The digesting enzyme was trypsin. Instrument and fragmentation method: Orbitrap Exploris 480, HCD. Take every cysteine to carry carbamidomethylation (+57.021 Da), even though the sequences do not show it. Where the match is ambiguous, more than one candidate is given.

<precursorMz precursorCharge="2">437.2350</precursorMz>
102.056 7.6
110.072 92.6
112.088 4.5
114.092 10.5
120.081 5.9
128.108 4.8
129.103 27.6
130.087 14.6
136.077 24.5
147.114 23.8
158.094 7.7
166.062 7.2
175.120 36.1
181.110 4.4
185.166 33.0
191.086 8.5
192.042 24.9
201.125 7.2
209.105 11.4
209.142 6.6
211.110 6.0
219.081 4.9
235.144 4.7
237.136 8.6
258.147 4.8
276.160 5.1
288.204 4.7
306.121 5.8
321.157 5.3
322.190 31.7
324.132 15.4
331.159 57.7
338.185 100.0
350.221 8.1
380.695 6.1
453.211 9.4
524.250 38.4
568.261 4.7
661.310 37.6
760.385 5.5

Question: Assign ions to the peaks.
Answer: y1 +R = 175.120, y2 +Y = 338.185, y3 +D = 453.211, y4 +A = 524.250, y5 +H = 661.310, y5++ = 331.159, y6 +V = 760.385, y6++ = 380.695, b3 +LVH = 350.221, y1-NH3 = 158.094, y2-NH3 = 321.157, a2 = 185.166, int(HA-CO) = 181.110, int(HA) = 209.105, int(VH-CO) = 209.142, int(VH) = 237.136, int(HAD) = 324.132, imm H = 110.072, imm R-NH3 = 112.088, imm Y = 136.077

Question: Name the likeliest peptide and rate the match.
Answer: LVHADYR
Conf.: 99%
Lower-ranked matches: none